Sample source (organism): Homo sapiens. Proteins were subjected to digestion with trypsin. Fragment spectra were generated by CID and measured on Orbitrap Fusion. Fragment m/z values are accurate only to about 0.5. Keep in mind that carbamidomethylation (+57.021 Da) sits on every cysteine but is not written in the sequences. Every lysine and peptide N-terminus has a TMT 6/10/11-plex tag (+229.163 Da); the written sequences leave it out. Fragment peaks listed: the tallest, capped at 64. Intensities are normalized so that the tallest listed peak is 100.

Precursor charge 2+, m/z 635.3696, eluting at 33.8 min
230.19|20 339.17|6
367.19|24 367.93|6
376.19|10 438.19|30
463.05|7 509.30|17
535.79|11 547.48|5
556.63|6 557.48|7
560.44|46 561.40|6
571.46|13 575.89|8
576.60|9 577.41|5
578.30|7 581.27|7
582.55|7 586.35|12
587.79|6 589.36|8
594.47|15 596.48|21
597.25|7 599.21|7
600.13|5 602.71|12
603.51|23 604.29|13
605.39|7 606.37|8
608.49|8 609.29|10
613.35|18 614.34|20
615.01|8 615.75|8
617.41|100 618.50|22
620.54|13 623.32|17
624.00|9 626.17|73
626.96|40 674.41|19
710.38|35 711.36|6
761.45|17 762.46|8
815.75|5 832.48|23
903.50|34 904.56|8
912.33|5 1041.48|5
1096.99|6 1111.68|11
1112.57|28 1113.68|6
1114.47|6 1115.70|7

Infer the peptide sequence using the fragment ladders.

The neutral mass of the precursor (m/z 635.3696, 2+) is 1268.725 Da.

y ladder (C-terminus first), start = water + proton (19.018):
y1 376.19: +357.17 = K(+229.16)
y3 560.44: +184.25 = a mass that would fit A + L/I, or P + S
y4 674.41: +113.97 = N
y5 761.45: +87.04 = S
y6 832.48: +71.03 = A
y7 903.50: +71.02 = A
Difference between MH+ and the last y ion: 366.23 = H with the terminal +229.16

From a start of one proton (1.007), the b ions read from the N-terminal end:
b1 367.19: +366.18 = H with the terminal +229.16
b2 438.19: +71.00 = A
b3 509.30: +71.11 = A
b4 596.48: +87.18 = S
b5 710.38: +113.90 = N
What is left from the last b ion to MH+ less water: 541.34 = residues not identified by this step

Combined: HAASN{184.25}K. These steps give only the mass of each gap.

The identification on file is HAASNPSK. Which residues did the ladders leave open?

Gap 184.25 -> PS (184.085)
Whole peptide: calculated 1268.724 Da, measured 1268.725.

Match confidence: 0.99
Peaks accounted for:
| m/z | ion |
|---|---|
| 339.17 | a1 |
| 367.19 | b1 |
| 376.19 | y1 |
| 438.19 | b2 |
| 509.30 | b3 |
| 560.44 | y3 |
| 561.40 | y3 isotope |
| 578.30 | b4-H2O |
| 596.48 | b4 |
| 626.17 | prec-H2O++ |
| 674.41 | y4 |
| 710.38 | b5 |
| 711.36 | b5 isotope |
| 761.45 | y5 |
| 762.46 | y5 isotope |
| 832.48 | y6 |
| 903.50 | y7 |
| 904.56 | y7 isotope |